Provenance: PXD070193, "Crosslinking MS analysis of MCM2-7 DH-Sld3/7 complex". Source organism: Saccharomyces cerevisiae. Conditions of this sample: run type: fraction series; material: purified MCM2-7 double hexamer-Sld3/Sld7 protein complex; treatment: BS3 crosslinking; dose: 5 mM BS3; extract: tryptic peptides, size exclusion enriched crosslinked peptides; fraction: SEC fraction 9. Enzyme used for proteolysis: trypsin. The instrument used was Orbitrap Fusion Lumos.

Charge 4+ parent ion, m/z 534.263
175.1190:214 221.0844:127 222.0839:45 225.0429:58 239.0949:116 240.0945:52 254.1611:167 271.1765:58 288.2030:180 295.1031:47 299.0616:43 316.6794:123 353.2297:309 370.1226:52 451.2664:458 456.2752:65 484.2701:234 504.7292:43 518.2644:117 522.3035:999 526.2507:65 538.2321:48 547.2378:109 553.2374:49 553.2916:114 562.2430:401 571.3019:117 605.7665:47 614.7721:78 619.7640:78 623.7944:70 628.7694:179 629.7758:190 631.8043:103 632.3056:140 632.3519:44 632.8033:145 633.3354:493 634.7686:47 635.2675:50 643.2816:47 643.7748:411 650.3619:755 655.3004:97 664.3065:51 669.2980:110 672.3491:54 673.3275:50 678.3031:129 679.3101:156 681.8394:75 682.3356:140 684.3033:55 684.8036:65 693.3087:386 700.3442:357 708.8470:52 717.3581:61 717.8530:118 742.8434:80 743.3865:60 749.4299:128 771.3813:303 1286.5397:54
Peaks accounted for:
- y1, 175.1190
- y2, 288.2030
- y3, 451.2664
- y4, 522.3035
- y5, 650.3619
- y6, 749.4299
- y10^2, 632.8033
- y11^2, 682.3356
- y12^2, 717.8530
- b2, 254.1611
- b3, 353.2297
- b4, 484.2701
- b5, 571.3019
- b6, 700.3442
- b7, 771.3813
- b10^2, 562.2430
- b11, 1286.5397
- b11^2, 643.7748
- b12^2, 693.3087
- b13^2, 742.8434
- y2-NH3, 271.1765
- y5-NH3, 633.3354
- y10-H2O^2, 623.7944
- y11-H2O^2, 673.3275
- y12-H2O^2, 708.8470
- b5-H2O, 553.2916
- b10-H2O^2, 553.2374
- b11-H2O^2, 634.7686
- b11-NH3^2, 635.2675
- b12-H2O^2, 684.3033
- a4, 456.2752
- a6, 672.3491
- a7, 743.3865
- b12-H2O^2 13C, 684.8036
Rank 1: RPVMSEAVNDYVVQAYIR + an aluminium ion in place of three protons (+23.958 Da) (site open) (high, 90%)
Protein: DNA replication licensing factor MCM7 (MCM7, P38132)
Measured neutral mass: 2133.023 Da